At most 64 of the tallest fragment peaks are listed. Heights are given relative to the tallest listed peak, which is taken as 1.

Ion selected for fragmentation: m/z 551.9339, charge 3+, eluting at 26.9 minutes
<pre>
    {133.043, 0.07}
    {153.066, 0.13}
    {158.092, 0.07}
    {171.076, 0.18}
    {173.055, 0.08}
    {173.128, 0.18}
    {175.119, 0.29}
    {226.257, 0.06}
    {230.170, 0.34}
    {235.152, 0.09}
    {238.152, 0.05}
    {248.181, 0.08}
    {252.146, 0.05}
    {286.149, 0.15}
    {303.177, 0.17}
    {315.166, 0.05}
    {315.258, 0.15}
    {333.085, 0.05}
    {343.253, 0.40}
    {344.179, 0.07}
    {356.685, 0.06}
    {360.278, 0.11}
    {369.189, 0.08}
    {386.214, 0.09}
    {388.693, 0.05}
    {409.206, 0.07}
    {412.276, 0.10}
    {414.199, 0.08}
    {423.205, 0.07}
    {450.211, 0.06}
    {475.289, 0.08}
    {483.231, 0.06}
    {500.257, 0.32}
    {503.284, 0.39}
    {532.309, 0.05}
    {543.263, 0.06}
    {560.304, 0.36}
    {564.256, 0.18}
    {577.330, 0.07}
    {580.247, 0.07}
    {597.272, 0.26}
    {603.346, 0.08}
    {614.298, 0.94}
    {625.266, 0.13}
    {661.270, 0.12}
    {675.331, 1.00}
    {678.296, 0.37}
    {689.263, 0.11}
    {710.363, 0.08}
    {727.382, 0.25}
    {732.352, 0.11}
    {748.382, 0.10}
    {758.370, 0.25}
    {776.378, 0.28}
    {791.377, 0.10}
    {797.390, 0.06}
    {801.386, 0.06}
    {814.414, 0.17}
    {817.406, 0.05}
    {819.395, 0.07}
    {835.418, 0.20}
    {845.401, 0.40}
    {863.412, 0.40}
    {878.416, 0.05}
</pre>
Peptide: [TMT6plex]-LC[Carbamidomethyl]GDTSLNNM[Oxidation]QR (prob. 99%)
Modified residues: a TMT 6/10/11-plex tag on the N-terminus, carbamidomethylation on C2 and oxidation on M10; Formula: C62[13C]4H113N20[15N]O24S2; Share of listed intensity explained: 74%; Bond coverage: 11 of 11; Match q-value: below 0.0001; From protein: Importin-5 (IPO5, O00410); Protein positions: 265-276; Protein's organism: Homo sapiens; Observed mass: 1652.780 Da; Residues whose order the peaks leave open: none
Assigned peaks: [(133.043, "imm. C(cam)"), (158.092, "y1-NH3"), (173.055, "int. GD"), (175.119, "y1"), (230.170, "whole tag"), (286.149, "y2-NH3"), (303.177, "y2"), (315.166, "int. SLN"), (315.258, "a1"), (333.085, "int. C[Carbamidomethyl]GD"), (343.253, "b1"), (386.214, "y3-CH4SO"), (450.211, "y3"), (475.289, "a2"), (500.257, "y4-CH4SO"), (503.284, "b2"), (532.309, "a3"), (560.304, "b3"), (564.256, "y4"), (614.298, "y5-CH4SO"), (661.270, "y5-NH3"), (675.331, "b4"), (678.296, "y5"), (727.382, "y6-CH4SO"), (748.382, "a5"), (758.370, "b5-H2O"), (776.378, "b5"), (791.377, "y6"), (814.414, "y7-CH4SO"), (835.418, "a6"), (845.401, "b6-H2O"), (863.412, "b6"), (878.416, "y7")]

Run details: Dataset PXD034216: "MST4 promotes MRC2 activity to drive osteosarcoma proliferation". The specimen is from Homo sapiens. Conditions of this sample: strain: SaOS-2; material: osteosarcoma cells; tmt mix: MST4 overexpression and empty vector control, three replicates each. Proteolysis was carried out with trypsin. The fragmentation method was HCD, and the measurements were made on Orbitrap Fusion.